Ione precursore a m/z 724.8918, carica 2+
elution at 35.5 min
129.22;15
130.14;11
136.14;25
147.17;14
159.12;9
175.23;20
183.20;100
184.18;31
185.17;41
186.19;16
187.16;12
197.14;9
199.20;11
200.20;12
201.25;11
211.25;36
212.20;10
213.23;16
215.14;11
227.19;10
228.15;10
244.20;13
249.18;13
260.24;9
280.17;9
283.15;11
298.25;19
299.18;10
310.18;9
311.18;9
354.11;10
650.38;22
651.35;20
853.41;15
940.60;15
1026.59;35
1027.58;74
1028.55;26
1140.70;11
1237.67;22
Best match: VLPISSSDGGFLTR
Chance of being right: 0.75
Also possible: none
Neutral mass: 1447.769 Da
Peak identities: y1 (175.23), a2 (185.17), b2 (213.23), b3 (310.18), y6 (650.38), y10 (1026.59)

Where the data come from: Source organism: Apis mellifera. Sample details: material: hemocytes; extract: cell-surface tryptic shaving peptides. The protease used was trypsin. Mass spectrometer Orbitrap Exploris 240, fragmentation HCD. Expect fragment mass errors of up to 0.5 m/z.